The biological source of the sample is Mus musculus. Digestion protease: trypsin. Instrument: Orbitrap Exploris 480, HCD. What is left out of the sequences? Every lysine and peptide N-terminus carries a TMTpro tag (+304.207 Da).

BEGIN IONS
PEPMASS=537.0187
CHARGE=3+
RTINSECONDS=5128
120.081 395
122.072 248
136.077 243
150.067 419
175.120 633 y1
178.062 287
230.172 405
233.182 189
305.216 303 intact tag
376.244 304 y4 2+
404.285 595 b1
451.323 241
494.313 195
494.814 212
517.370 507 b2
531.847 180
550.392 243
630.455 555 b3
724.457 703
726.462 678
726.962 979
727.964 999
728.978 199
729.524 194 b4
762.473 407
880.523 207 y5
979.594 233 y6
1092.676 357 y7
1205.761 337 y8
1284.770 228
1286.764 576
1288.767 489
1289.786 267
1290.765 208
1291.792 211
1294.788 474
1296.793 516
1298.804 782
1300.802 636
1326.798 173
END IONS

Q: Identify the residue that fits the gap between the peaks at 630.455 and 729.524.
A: Spacing 99.069 -> valine (V), residue mass 99.068.

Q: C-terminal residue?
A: Arginine, written R.

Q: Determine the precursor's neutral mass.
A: Taking the proton mass 1.00728 off the m/z and then multiplying by 3 gives 1608.034 Da.

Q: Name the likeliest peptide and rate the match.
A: VILVEGSKR
Posterior probability: 0.99